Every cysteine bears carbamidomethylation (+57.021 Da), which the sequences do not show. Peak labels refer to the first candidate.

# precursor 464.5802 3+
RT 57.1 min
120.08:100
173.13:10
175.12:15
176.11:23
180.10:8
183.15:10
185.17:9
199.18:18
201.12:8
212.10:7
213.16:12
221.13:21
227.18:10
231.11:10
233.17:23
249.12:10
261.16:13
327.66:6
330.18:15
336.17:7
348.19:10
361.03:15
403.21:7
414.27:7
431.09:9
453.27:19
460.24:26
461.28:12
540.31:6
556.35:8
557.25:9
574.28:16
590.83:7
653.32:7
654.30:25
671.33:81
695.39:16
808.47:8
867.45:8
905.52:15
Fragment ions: y1 +R = 175.12; y3 +PM = 403.21; y4 +G = 460.24; y5 +N = 574.28; y6 +P = 671.33; y6++ = 336.17; b2 +FT = 249.12; b3 +V = 348.19; b4 +L = 461.28; y5-NH3 = 557.25; y6-NH3 = 654.30; y6-NH3++ = 327.66; y8-CH4SO = 867.45; b2-H2O = 231.11; b3-H2O = 330.18; b5-H2O = 556.35; a2 = 221.13; internal TV-CO = 173.13; internal VL-CO = 185.17; internal LL-CO = 199.18; internal TV = 201.12; internal PN = 212.10; internal VL = 213.16; internal LL = 227.18; imm(F) = 120.08
Hits:
1. FTVLLM(+15.99)PNGPMR	99%
Chemical formula: C62H102N16O16S2
Theoretical neutral mass: 1390.7101 Da
Error: +6.2 ppm
Matched intensity: 71%
Bonds covered: 8 of 11

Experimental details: Taxonomy: Homo sapiens. The proteins underwent trypsin digestion. The data were collected using HCD fragmentation.